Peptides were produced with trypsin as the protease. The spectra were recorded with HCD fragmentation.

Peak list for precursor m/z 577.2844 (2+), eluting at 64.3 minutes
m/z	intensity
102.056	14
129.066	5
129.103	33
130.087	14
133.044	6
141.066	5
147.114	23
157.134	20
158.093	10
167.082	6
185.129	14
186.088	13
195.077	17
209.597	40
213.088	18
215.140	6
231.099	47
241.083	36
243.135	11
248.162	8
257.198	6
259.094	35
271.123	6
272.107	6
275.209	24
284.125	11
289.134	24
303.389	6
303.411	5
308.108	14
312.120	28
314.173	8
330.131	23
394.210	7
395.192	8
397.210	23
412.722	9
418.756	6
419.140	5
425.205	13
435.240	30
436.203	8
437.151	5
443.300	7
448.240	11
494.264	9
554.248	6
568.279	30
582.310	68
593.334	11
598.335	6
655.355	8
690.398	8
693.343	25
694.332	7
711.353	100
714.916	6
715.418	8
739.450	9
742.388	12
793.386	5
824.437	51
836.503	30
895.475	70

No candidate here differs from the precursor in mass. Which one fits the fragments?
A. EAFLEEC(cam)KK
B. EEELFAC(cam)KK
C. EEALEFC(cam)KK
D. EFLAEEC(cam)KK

Option: C; peptide: EEALEFC(cam)KK.

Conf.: firm
Interpreted peaks: {"102.056": "a1", "129.103": "y1-H2O", "130.087": "y1-NH3", "133.044": "imm C(cam)", "147.114": "y1", "157.134": "int. AL-CO", "185.129": "int. AL", "215.140": "int. LE-CO", "231.099": "a2", "241.083": "b2-H2O", "243.135": "int. LE", "257.198": "y2-H2O", "259.094": "b2", "275.209": "y2", "289.134": "int. C(cam)K", "308.108": "int. FC(cam)", "312.120": "b3-H2O", "314.173": "int. EAL", "330.131": "b3", "412.722": "y6^2", "419.140": "int. EFC(cam)-H2O", "425.205": "b4-H2O", "435.240": "y3", "436.203": "int. FC(cam)K", "437.151": "int. EFC(cam)", "448.240": "y7^2", "554.248": "b5-H2O", "568.279": "p-H2O^2", "582.310": "y4", "693.343": "y5-H2O", "694.332": "y5-NH3", "711.353": "y5", "824.437": "y6", "895.475": "y7"}
Likely also present: NANPPAEVVPPQAPAKK, 3+, precursor 576.66. Ions: b2 186.088, y4 443.300, y7 739.450, b8 793.386, y8 836.503